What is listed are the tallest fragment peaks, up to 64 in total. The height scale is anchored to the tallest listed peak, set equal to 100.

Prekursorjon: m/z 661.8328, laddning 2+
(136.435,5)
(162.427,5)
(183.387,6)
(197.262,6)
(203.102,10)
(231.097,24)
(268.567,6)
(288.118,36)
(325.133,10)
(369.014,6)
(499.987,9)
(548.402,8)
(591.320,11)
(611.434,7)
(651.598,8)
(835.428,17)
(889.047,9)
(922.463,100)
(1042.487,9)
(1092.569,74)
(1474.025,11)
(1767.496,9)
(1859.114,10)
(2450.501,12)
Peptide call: TEGISTSDIIMR
Certainty: 90%
Precursor error: -2.8 ppm
Measured neutral mass: 1321.651 Da
Explained peaks: 203.102: a2; 231.097: b2; 288.118: b3; 835.428: y7; 922.463: y8; 1092.569: y10

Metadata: Species sampled: Arabidopsis thaliana. Recorded for this sample: strain: Col-0; extract: anti-YFP co-immunoprecipitate. The proteins were cleaved with trypsin. The experiment used Q Exactive as its mass spectrometer. Charge deconvolution was applied to those fragments whose charge was readable.